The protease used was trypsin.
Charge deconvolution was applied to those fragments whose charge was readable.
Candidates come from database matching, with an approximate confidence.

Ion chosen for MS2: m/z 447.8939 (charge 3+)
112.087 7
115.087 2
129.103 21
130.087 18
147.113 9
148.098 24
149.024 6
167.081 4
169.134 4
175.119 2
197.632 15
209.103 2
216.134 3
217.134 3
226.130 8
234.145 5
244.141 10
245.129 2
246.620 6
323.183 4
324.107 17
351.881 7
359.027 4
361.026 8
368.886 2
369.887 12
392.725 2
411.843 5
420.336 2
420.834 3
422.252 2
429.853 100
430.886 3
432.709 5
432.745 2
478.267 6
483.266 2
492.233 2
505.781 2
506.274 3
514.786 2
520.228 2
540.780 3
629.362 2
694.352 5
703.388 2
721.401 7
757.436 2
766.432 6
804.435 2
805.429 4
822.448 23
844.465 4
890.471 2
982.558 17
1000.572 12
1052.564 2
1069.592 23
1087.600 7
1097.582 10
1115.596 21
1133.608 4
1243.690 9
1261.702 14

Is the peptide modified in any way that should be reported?
Yes, modified as follows: phosphorylation on S2.

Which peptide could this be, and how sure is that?
RS[Phospho]PVTSRPFSK, probability 99%

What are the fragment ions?
imm. R-NH3 112.087, y1-H2O 129.103, y1-NH3 130.087, y1 147.113, y2-H2O 216.134, b2-H3PO4 226.130, y2 234.145, b3-H3PO4 323.183, b2 324.107, b4-H3PO4 422.252, b7++ 432.709, y4 478.267, a4 492.233, b9-H3PO4++ 505.781, b4 520.228, y6-H2O 703.388, y6 721.401, b7-H3PO4 766.432, y7-H2O 804.435, y7-NH3 805.429, y7 822.448, y10-H3PO4 1087.600, b10-H3PO4 1097.582

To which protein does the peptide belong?
Uncharacterized protein (A0A913YK66), residues 121 to 131.

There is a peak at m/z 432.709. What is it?
The peak at m/z 432.709 is b7++: the first 7 residues (RSPVTSR), charge 2+.

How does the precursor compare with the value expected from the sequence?
The expected m/z is 447.8940, making the error -0.2 ppm.